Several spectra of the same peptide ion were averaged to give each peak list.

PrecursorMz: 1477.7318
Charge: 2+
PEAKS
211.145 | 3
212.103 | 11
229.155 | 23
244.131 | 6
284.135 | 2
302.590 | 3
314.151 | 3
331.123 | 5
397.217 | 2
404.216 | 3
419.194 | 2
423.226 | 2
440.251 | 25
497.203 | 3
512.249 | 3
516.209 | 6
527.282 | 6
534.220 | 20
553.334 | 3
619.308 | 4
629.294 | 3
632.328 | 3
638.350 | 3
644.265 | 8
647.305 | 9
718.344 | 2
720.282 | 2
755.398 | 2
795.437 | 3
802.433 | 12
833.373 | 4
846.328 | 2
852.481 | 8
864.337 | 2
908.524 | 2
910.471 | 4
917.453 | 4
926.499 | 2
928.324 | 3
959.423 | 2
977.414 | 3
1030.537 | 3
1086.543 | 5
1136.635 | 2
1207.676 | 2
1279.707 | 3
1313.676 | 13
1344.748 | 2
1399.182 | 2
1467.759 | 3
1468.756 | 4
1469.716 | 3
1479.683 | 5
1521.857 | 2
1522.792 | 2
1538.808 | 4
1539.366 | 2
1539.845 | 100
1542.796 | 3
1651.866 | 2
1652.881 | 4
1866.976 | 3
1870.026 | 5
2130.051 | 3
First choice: VWTDEESNQTIIAGMGELHLDIIVDR
Match probability: 60%
Next best: something unlisted (40%)
Peak annotations: 1279.707 y11, 1467.759 y13, 1538.808 y14, 1651.866 y15, 1469.716 b13-H2O, 1468.756 prec-H2O²⁺

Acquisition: Organism(s): Escherichia coli. Fragmented by HCD.